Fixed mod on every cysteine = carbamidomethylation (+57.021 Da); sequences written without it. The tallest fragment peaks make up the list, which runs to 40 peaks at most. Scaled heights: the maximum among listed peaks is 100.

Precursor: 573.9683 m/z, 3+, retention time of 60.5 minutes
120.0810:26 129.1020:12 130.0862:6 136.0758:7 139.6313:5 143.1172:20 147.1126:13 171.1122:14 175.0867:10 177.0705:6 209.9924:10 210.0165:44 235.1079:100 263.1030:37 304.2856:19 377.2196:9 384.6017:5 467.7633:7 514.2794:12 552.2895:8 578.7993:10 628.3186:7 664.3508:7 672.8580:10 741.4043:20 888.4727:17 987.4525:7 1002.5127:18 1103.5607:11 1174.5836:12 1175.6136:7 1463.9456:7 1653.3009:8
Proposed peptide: DFIGLATNFLNHMVK (confidence 99%)
Chemical formula: C79H122N20O21S
Theoretical neutral mass: 1718.8814 Da
Precursor error: +1.0 ppm
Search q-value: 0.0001
Source protein: Rhoptry neck protein RON3 (TGGT1_223920, S7UWM8)
Protein positions: 484-498
Species: Toxoplasma gondii
Observed mass: 1718.883 Da
Stretches of unproven order: D1-F2, G4-L5, M13-V14
Marked peaks:
mz,ion
147.1126,y1
377.2196,y3
514.2794,y4
628.3186,y5
741.4043,y6
888.4727,y7
1002.5127,y8
1103.5607,y9
552.2895,y9++
1174.5836,y10
672.8580,y12++
263.1030,b2
129.1020,y1-H2O
130.0862,y1-NH3
578.7993,y10-H2O++
664.3508,y12-NH3++
235.1079,a2
143.1172,IG-CO internal
171.1122,IG internal
120.0810,immonium F

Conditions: The analysed material came from Toxoplasma gondii GT1. The protease used was trypsin. Analysis was carried out on Q Exactive.